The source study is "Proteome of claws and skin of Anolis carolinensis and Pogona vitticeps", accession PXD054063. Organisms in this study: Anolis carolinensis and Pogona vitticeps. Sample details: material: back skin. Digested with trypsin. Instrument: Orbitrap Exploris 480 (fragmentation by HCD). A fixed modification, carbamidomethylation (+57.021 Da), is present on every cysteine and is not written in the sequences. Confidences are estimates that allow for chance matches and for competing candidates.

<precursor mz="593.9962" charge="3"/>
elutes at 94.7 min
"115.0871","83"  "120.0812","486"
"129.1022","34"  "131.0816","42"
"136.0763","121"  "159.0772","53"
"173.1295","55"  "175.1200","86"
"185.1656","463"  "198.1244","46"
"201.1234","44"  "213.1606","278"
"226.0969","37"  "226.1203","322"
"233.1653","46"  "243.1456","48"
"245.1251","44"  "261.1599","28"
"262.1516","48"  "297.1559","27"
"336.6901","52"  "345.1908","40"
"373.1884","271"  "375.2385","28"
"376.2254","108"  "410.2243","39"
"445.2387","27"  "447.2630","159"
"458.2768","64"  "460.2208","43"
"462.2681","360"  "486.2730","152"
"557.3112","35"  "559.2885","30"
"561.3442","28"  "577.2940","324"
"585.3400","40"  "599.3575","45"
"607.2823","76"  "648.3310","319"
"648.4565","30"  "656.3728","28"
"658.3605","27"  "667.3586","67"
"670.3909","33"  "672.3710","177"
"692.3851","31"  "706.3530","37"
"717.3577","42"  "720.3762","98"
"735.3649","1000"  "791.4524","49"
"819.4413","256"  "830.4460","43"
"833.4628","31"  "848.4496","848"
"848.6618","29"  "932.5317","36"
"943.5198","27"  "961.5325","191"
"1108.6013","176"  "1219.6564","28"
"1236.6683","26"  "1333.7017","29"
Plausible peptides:
1. IVYAPQFILSADSLSR, probability 99%
Modifications: none
Chemical formula: C82H130N20O24
Precursor error: +5.7 ppm
Cleavages seen: 14 of 15
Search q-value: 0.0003
Protein: Collagen alpha-3(VI) chain isoform X2 (COL6A3, A0A6J0UD58)
Position in protein: 991-1006
Precursor neutral mass: 1778.967 Da
Interpreted peaks:
"115.0871","83" [n/a]  "120.0812","486" [imm F]
"129.1022","34" [n/a]  "131.0816","42" [SA-CO internal]
"136.0763","121" [imm Y]  "159.0772","53" [SA internal]
"173.1295","55" [LS-CO internal]  "175.1200","86" [y1+]
"185.1656","463" [a2+]  "198.1244","46" [PQ-CO internal]
"201.1234","44" [LS internal]  "213.1606","278" [b2+]
"226.0969","37" [n/a]  "226.1203","322" [PQ internal]
"233.1653","46" [FI-CO internal]  "243.1456","48" [n/a]
"245.1251","44" [y2-NH3+]  "261.1599","28" [FI internal]
"262.1516","48" [y2+]  "297.1559","27" [APQ internal]
"336.6901","52" [n/a]  "345.1908","40" [n/a]
"373.1884","271" [PQF internal]  "375.2385","28" [y3+]
"376.2254","108" [b3+]  "410.2243","39" [n/a]
"445.2387","27" [y4-NH3+]  "447.2630","159" [b4+]
"458.2768","64" [n/a]  "460.2208","43" [YAPQ internal]
"462.2681","360" [y4+]  "486.2730","152" [PQFI internal]
"557.3112","35" [n/a]  "559.2885","30" [y5-H2O+]
"561.3442","28" [n/a]  "577.2940","324" [y5+]
"585.3400","40" [n/a]  "599.3575","45" [PQFIL internal]
"607.2823","76" [n/a]  "648.3310","319" [y6+]
"648.4565","30" [n/a]  "656.3728","28" [n/a]
"658.3605","27" [y12-H2O++]  "667.3586","67" [y12++]
"670.3909","33" [n/a]  "672.3710","177" [b6+]
"692.3851","31" [n/a]  "706.3530","37" [n/a]
"717.3577","42" [y7-H2O+]  "720.3762","98" [n/a]
"735.3649","1000" [y7+]  "791.4524","49" [a7+]
"819.4413","256" [b7+]  "830.4460","43" [y8-H2O+]
"833.4628","31" [n/a]  "848.4496","848" [y8+]
"848.6618","29" [n/a]  "932.5317","36" [b8+]
"943.5198","27" [y9-H2O+]  "961.5325","191" [y9+]
"1108.6013","176" [y10+]  "1219.6564","28" [n/a]
"1236.6683","26" [y11+]  "1333.7017","29" [y12+]